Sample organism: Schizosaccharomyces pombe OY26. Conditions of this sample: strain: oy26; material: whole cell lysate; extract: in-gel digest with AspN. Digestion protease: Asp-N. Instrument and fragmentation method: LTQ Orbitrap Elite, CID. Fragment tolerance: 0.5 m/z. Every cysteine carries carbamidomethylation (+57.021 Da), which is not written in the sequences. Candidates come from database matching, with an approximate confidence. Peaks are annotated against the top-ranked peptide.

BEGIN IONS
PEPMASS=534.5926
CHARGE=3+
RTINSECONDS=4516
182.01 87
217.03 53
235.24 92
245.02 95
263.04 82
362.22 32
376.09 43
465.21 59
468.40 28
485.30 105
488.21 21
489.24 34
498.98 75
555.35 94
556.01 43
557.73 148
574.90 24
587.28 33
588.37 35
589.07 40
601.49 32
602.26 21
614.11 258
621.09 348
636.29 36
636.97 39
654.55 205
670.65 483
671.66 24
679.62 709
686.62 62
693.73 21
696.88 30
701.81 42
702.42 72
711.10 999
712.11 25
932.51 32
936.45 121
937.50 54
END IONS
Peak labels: 711.10 b(12)++, 679.62 y(11)++, 614.11 y(10)++, 654.55 b(11)++, 557.73 y(9)++, 936.45 b(8), 245.02 b(2), 182.01 y(1), 937.50 b(8) isotope, 217.03 a(2), 376.09 b(3), 489.24 b(4)
Sequence: DEMLSRGFKDQIY
Confidence: 99%
Next best: none in contention
PTMs: none
Formula: C70H108N18O23S
Calculated mass: 1600.7555 Da
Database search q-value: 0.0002
Protein: ATP-dependent RNA helicase eIF4A (tif1, P47943)
Organism: Schizosaccharomyces pombe
Residues whose order the peaks leave open: D1-E2, S5-F8, K9-Q11